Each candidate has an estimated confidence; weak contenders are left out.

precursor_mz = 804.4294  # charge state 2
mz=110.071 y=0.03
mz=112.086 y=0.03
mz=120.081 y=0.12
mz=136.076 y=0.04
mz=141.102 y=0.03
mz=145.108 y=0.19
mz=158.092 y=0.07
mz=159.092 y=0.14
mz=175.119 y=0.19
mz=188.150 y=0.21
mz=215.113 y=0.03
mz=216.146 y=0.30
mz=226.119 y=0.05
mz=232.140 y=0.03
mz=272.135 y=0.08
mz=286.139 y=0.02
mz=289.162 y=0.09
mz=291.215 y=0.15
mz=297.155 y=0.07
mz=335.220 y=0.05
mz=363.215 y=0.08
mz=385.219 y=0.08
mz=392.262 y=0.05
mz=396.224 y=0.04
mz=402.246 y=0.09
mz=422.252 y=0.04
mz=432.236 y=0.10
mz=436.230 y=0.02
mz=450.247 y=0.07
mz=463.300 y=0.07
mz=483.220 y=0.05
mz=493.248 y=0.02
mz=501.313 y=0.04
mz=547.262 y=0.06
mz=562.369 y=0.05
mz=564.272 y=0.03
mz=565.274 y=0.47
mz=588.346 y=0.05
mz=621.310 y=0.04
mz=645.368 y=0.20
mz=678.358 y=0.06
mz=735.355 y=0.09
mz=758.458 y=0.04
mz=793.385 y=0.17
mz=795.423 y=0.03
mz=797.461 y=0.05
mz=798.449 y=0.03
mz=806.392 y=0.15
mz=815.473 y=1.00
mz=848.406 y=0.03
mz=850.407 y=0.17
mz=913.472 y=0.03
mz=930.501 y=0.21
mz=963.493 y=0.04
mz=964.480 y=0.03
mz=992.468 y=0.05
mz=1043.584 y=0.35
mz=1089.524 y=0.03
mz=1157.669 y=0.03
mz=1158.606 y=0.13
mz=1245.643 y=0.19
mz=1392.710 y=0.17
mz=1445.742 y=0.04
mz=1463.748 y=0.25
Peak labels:
mz,ion
112.086,immonium R-NH3
120.081,immonium F
145.108,intact tag
158.092,y1-NH3
175.119,y1
188.150,a1
215.113,y2-NH3
216.146,b1
232.140,y2
272.135,y3-NH3
286.139,int. LDG
289.162,y3
335.220,a2
363.215,b2
385.219,y4-NH3
402.246,y4
422.252,a3
432.236,b3-H2O
450.247,b3
501.313,y5
547.262,b4-H2O
565.274,b4
588.346,y6
645.368,y7
678.358,b5
758.458,y8
793.385,b6
795.423,prec-H2O^2+
797.461,y9-H2O
798.449,y9-NH3
815.473,y9
850.407,b7
913.472,y10-NH3
930.501,y10
963.493,b8
1043.584,y11
1089.524,b10-H2O
1158.606,y12
1245.643,y13
1392.710,y14
Peptide call: [iTRAQ4plex]-AFSDLDGIGSVLGGR
How sure: very strong, 99%
Other contenders: none close
Modifications: an iTRAQ 4-plex tag on the N-terminus
Molecular formula: C67[13C]3H114N19[15N]O23
Error: +0.4 ppm
Bond coverage: 14 of 14
Taxon: Mus musculus

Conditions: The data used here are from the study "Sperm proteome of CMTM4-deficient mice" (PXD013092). Sample species: Mus musculus. The sample: material: sperm; itraq mix: Cmtm4 knockout and wild type. The protease here was trypsin. Measured on Q Exactive.